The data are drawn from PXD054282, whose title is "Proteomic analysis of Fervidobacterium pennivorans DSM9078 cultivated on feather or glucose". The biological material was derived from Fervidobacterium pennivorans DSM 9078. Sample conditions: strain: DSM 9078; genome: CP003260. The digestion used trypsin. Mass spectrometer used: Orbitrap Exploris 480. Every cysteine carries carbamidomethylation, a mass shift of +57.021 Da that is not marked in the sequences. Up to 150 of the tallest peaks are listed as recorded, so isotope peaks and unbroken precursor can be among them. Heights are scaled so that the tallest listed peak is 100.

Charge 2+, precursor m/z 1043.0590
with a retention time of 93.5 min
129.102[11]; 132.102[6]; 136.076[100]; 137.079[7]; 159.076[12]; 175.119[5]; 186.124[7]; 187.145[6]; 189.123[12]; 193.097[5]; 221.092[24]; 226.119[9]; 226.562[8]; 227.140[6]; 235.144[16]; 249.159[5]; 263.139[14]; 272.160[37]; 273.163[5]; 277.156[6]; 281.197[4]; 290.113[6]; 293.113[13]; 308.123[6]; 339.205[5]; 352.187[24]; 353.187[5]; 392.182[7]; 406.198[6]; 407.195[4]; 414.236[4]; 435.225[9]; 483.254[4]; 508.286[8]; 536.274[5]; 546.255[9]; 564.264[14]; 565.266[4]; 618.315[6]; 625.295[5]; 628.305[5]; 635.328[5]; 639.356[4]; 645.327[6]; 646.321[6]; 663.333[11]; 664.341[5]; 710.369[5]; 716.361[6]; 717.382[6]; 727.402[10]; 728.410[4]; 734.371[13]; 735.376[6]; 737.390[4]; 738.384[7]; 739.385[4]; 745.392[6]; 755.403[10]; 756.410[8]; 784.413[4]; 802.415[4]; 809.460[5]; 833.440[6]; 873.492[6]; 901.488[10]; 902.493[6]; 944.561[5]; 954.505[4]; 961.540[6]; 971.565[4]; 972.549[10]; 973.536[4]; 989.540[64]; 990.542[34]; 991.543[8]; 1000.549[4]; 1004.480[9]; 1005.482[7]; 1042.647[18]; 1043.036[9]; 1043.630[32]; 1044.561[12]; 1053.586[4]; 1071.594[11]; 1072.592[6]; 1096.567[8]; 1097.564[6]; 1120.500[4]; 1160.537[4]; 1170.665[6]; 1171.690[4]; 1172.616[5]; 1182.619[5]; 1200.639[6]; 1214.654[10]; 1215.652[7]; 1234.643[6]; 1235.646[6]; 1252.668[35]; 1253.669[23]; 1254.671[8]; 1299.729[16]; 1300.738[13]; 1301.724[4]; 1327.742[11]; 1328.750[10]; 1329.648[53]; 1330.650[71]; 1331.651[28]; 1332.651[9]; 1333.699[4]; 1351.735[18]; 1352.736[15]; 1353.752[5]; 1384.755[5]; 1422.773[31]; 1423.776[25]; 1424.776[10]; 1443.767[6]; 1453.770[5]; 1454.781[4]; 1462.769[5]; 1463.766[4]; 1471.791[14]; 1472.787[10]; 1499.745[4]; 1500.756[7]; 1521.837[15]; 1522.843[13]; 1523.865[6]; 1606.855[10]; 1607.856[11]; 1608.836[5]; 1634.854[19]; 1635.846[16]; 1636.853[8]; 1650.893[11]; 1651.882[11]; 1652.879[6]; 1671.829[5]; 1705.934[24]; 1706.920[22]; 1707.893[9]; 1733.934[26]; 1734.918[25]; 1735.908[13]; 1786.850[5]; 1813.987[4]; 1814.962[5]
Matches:
* SALYEVAVRPQIGSYVYGL	99%
Elemental formula: C97H149N23O28
Theoretical neutral mass: 2084.0942 Da
Bonds covered: 16 of 18
Organism: Fervidobacterium pennivorans
Termini: one end was not made by the enzyme
Peak annotations: 136.08 is immonium Y, 989.54 is b9+, 272.16 is b3+, 1252.67 is y11+, 990.54 is b9+ isotope, 1422.77 is y13+, 1733.93 is b16+, 1423.78 is y13+ isotope, 1705.93 is a16+, 352.19 is y3+, 221.09 is int YG, 1253.67 is y11+ isotope, 1634.85 is b15+, 1351.74 is y12+, 1635.85 is b15+ isotope, 235.14 is int YV-CO, 1352.74 is y12+ isotope, 1521.84 is y14+, 263.14 is int YV, 1471.79 is b14+, 564.26 is b5+, 1522.84 is y14+ isotope, 734.37 is b7+, 293.11 is int YE, 189.12 is y2+, 159.08 is b2+, 663.33 is b6+, 1607.86 is a15+ isotope, 1327.74 is b12+, 1650.89 is y15+, 1328.75 is b12+ isotope, 1424.78 is y13+ 2nd isotope, 1606.86 is a15+, 1214.65 is b11+, 1472.79 is b14+ isotope, 226.12 is int PQ, 435.23 is b4+, 546.26 is b5-H2O+, 991.54 is b9+ 2nd isotope, 1096.57 is y10+, 1254.67 is y11+ 2nd isotope, 1636.85 is b15+ 2nd isotope, 137.08 is immonium Y isotope, 392.18 is int YEV, 1215.65 is b11+ isotope, 277.16 is int LY, 645.33 is b6-H2O+, 833.44 is b8+, 716.36 is b7-H2O+, 406.20 is int LYE, 1097.56 is y10+ isotope, 735.38 is b7+ isotope, 290.11 is int GSY-H2O, 308.12 is int GSY, 646.32 is int PQIGSY, 132.10 is y1+, 961.54 is a9+, 273.16 is b3+ isotope, 664.34 is b6+ isotope, 353.19 is y3+ isotope, 249.16 is int LY-CO, 1384.76 is b13+, 536.27 is a5+, 1453.77 is b14-H2O+, 193.10 is int YG-CO, 339.21 is int PQI, 483.25 is int PQIGS, 1454.78 is b14-H2O+ isotope, 407.20 is int GSYV, 565.27 is b5+ isotope